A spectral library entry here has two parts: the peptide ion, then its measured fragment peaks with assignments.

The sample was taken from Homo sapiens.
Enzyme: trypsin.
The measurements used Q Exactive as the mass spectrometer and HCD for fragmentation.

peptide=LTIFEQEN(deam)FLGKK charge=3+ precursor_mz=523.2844
[125.108,80]
[129.066,57]
[129.103,431] <y_1-H2O>
[130.065,104]
[130.087,144] <y_1-NH3>
[132.081,60]
[136.076,122]
[142.123,284]
[146.064,87]
[147.113,229] <y_1>
[152.107,166]
[159.092,133]
[169.134,136]
[170.060,115]
[175.119,207]
[186.124,226] <GK internal>
[187.110,61]
[187.144,1000] <a_2>
[197.129,178] <b_2-H2O>
[201.123,113]
[204.136,70]
[215.139,450] <b_2>
[233.165,422] <IF-CO internal>
[235.107,62] <N(deam)F-CO internal>
[240.098,115] <EQ-H2O internal>
[241.081,65]
[249.124,315] <FE-CO internal>
[258.109,76] <EQ internal>
[261.160,190] <IF internal>
[263.103,56] <N(deam)F internal>
[275.208,86] <y_2>
[277.119,234] <FE internal>
[285.135,81]
[294.182,82]
[310.213,120] <b_3-H2O>
[332.230,352] <y_3>
[405.178,88] <FEQ internal>
[445.314,239] <y_4>
[473.755,91] <y_8-H2O 2+>
[474.244,167] <y_8-NH3 2+>
[484.168,62]
[490.230,59]
[503.176,66]
[505.283,90]
[529.763,71]
[538.280,144] <y_9-H2O 2+>
[547.281,60] <y_9 2+>
[571.337,151]
[592.383,238] <y_5>
[612.306,61] <y_10-NH3 2+>
[618.303,56]
[620.815,271] <y_10 2+>
[653.806,80]
[677.357,75] <y_11 2+>
[707.410,263] <y_6>
[818.427,63]
[836.451,295] <y_7>
[859.394,85]
[946.504,73] <y_8-H2O>
[947.486,214] <y_8-NH3>
[964.512,308] <y_8>
[1075.545,99] <y_9-H2O>
[1093.553,297] <y_9>
[1240.625,270] <y_10>
Estimated confidence: confident

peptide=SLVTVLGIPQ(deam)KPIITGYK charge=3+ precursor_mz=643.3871
[128.107,60]
[129.103,123] <y_1-H2O>
[130.086,32] <y_1-NH3>
[136.076,59] <immonium Y>
[143.118,55]
[147.113,62] <y_1>
[159.092,30]
[173.129,1000] <a_2>
[175.119,43]
[183.113,69] <b_2-H2O>
[183.149,29]
[185.165,60] <LV-CO internal>
[199.107,57] <PQ(deam)-CO internal>
[201.124,648] <b_2>
[213.160,53] <LV internal>
[227.103,115] <PQ(deam) internal>
[240.134,52]
[255.171,37]
[258.146,34] <Q(deam)K internal>
[269.186,28]
[270.181,106] <VLG internal>
[282.182,127] <b_3-H2O>
[296.197,39] <LVT-H2O internal>
[300.193,90] <b_3>
[314.208,28] <LVT internal>
[353.219,81]
[355.198,143] <PQ(deam)K internal>
[355.271,44]
[365.219,28]
[367.197,38] <y_3>
[371.229,179] <TVLG internal>
[383.227,108] <b_4-H2O>
[401.241,57] <b_4>
[452.289,39]
[456.318,60]
[466.305,49]
[468.245,85] <y_4>
[470.298,36]
[482.295,50] <b_5-H2O>
[484.313,44]
[573.333,400] <y_10 2+>
[581.331,70] <y_5>
[629.874,30] <y_11 2+>
[658.387,42] <y_12 2+>
[678.415,61] <PQ(deam)KPII internal>
[697.394,42]
[714.928,142] <y_13 2+>
[740.408,35]
[764.464,64] <y_14 2+>
[779.461,52]
[791.467,314] <y_7>
[814.986,95] <y_15 2+>
[836.486,35]
[840.972,46]
[864.516,50] <y_16 2+>
[892.460,31]
[919.562,128] <y_8>
[999.561,74]
[1048.608,52] <y_9>
[1145.658,710] <y_10>
[1315.775,64] <y_12>
[1316.758,52]
[1428.854,27] <y_13>
[1429.848,30] <y_13 iso1>
Estimated confidence: confident